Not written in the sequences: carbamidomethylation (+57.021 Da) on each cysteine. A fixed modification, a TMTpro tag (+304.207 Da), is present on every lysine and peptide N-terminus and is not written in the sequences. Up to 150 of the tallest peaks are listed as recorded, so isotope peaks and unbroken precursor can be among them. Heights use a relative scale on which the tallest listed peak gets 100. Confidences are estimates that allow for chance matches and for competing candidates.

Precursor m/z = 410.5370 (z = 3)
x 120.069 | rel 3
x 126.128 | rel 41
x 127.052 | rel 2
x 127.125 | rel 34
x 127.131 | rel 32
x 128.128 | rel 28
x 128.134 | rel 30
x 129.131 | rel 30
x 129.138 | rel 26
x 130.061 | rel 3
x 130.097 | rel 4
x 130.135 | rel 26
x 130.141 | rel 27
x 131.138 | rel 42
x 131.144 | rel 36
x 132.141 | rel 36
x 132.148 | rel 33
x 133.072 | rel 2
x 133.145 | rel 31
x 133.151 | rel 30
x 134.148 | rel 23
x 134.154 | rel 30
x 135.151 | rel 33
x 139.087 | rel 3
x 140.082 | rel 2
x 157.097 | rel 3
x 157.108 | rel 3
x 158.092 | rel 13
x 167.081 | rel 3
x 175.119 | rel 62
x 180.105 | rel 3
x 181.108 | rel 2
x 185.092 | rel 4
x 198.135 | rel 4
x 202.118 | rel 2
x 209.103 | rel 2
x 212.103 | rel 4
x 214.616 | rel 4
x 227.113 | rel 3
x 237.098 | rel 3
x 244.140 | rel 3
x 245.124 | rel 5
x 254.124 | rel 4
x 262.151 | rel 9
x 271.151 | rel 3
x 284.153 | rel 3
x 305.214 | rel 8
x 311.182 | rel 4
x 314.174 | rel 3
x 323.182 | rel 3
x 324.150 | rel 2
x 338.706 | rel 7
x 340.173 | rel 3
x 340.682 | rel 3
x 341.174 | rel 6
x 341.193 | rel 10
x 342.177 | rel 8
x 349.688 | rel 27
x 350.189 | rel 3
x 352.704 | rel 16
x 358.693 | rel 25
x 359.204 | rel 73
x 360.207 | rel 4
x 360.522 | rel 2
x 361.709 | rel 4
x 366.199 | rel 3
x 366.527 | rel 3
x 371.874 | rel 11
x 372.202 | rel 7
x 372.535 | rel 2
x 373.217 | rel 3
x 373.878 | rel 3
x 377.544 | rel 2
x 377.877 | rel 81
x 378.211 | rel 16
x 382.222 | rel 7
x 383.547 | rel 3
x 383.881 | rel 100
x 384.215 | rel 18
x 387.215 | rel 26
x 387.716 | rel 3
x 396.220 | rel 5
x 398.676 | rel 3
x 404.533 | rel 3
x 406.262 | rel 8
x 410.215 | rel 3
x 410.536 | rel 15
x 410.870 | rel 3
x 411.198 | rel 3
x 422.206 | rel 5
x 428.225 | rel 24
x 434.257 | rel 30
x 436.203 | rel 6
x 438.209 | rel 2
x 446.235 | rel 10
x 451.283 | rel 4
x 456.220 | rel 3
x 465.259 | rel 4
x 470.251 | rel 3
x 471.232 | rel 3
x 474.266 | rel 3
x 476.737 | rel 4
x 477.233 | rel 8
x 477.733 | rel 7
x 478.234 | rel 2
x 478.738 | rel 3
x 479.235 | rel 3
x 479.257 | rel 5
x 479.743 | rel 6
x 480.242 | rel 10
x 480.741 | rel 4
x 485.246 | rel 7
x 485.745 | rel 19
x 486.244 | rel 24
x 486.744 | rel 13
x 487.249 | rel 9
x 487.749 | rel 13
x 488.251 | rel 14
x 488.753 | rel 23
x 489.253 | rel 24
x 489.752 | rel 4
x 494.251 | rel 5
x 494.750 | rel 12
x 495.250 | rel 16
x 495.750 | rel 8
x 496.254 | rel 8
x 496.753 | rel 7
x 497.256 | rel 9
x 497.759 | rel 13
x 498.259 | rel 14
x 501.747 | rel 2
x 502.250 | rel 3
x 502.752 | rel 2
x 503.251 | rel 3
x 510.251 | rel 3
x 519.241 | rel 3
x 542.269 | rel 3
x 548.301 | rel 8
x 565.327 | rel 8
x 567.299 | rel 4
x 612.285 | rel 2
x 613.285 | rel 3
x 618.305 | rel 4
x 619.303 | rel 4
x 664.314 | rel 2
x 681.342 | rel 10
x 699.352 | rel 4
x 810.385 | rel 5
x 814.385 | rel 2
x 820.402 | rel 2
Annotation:
377.877 precursor-H3PO4(3+)
359.204 y3
175.119 y1
131.138 tag reporter
126.128 tag reporter
132.141 tag reporter
131.144 tag reporter
127.125 tag reporter
132.148 tag reporter
135.151 tag reporter
127.131 tag reporter
133.145 tag reporter
128.134 tag reporter
134.154 tag reporter
133.151 tag reporter
434.257 b1
129.131 tag reporter
128.128 tag reporter
349.688 y6-H3PO4(2+)
130.141 tag reporter
130.135 tag reporter
129.138 tag reporter
387.215 b4-H3PO4(2+)
428.225 y4-H3PO4
134.148 tag reporter
352.704 b3(2+)
378.211 precursor-H3PO4(3+) iso1
410.536 precursor(3+)
158.092 y1-NH3
341.193 y3-H2O
262.151 y2
305.214 intact tag
406.262 a1
342.177 y3-NH3
548.301 b2
436.203 b4(2+)
479.257 b6-H3PO4(2+)
245.124 y2-NH3
360.207 y3 iso1
214.616 y4-H3PO4(2+)
185.092 internal-PS
350.189 y6-H3PO4(2+) iso1
410.870 precursor(3+) iso1
404.533 precursor-H2O(3+)
387.716 b4-H3PO4(2+) iso1
398.676 y6(2+)
244.140 y2-H2O
157.097 internal-PS-CO
519.241 b6-H2O(2+)
180.105 y3(2+)
271.151 internal-NR
157.108 y1-H2O
167.081 internal-PS-H2O
Putative peptide: ENRS(+79.97)PSR (prob. 0.98)
Elemental formula: C40[13C]7H82N15[15N]2O19P; Precursor error: +0.5 ppm; Matched intensity: 61%; Cleavages seen: 6 of 6; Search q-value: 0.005; Protein: Serine/threonine-protein kinase PRP4 homolog (PRP4K, Q13523); Residues: 338-344; Taxon: Homo sapiens; Precursor neutral mass: 1228.589 Da; Order not shown by the fragments: none

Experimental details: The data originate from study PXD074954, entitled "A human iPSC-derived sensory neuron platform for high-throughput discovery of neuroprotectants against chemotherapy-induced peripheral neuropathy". Biological source: Homo sapiens. The sample: run type: fraction series; extract: Fe-NTA phosphopeptide enrichment; fraction: 7. Digested with trypsin. Acquired on Orbitrap Ascend with HCD.